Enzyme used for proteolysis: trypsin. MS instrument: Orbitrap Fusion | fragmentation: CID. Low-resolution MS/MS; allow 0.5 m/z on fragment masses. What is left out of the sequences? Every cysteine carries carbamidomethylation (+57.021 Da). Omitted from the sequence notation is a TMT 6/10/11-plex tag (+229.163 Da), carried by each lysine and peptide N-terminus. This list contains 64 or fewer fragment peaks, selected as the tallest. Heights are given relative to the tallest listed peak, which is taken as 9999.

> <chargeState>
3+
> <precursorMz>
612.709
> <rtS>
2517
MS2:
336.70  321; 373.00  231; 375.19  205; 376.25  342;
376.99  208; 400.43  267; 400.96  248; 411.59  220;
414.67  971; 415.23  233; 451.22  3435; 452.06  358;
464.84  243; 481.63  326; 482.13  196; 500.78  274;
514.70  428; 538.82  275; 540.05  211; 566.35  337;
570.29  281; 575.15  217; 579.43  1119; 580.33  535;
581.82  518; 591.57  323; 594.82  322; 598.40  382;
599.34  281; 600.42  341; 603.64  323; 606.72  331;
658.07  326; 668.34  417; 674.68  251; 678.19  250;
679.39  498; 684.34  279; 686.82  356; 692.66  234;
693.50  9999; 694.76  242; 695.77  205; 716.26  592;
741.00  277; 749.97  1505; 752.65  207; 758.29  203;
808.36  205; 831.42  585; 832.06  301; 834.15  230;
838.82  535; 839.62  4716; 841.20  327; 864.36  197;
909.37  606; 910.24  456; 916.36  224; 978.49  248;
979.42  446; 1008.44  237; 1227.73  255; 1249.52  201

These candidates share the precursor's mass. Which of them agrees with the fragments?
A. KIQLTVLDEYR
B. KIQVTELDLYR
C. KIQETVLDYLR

B

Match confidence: near certain, 99%
Peak labels: b3^2 414.67, y3 451.22, y3 iso1 452.06, y4 566.35, b6^2 579.43, y5 679.39, b8^2 693.50, b9^2 749.97, y6 808.36, y7 909.37, y8 1008.44, y10 1249.52